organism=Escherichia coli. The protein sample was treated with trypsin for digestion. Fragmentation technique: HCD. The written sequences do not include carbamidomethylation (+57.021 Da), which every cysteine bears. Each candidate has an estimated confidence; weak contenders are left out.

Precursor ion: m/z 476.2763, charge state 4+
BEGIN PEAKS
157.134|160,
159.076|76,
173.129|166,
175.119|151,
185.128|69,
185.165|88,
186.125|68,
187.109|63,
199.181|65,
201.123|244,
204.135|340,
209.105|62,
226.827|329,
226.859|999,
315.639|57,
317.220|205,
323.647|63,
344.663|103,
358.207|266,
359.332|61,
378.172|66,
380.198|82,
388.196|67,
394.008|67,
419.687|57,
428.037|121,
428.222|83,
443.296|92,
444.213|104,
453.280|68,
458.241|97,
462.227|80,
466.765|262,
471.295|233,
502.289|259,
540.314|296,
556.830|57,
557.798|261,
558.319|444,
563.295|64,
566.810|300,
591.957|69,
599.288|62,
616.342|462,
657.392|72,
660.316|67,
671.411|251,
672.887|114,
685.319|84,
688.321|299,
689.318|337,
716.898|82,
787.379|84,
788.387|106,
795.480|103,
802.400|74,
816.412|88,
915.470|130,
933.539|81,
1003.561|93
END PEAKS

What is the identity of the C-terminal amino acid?
The residue is lysine (K).

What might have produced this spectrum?
KGTAISLVEAHDHLLLGK (firm)

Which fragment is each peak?
int. AI-CO (157.134), int. GT (159.076), int. IS-CO (173.129), int. AI (185.128), b2 (186.125), y2-NH3 (187.109), int. IS (201.123), y2 (204.135), int. AH (209.105), y3 (317.220), b4 (358.207), a5 (443.296), b5-H2O (453.280), y8²⁺ (466.765), b5 (471.295), y9²⁺ (502.289), b6-H2O (540.314), y10-H2O²⁺ (557.798), b6 (558.319), y10²⁺ (566.810), y11²⁺ (616.342), b7 (671.411), y12²⁺ (672.887), y7 (795.480), y9 (1003.561)

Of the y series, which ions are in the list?
y2, y3, y7, y8, y9, y10, y11 and y12.

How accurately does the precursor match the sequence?
The expected m/z is 476.2756, making the error +1.4 ppm.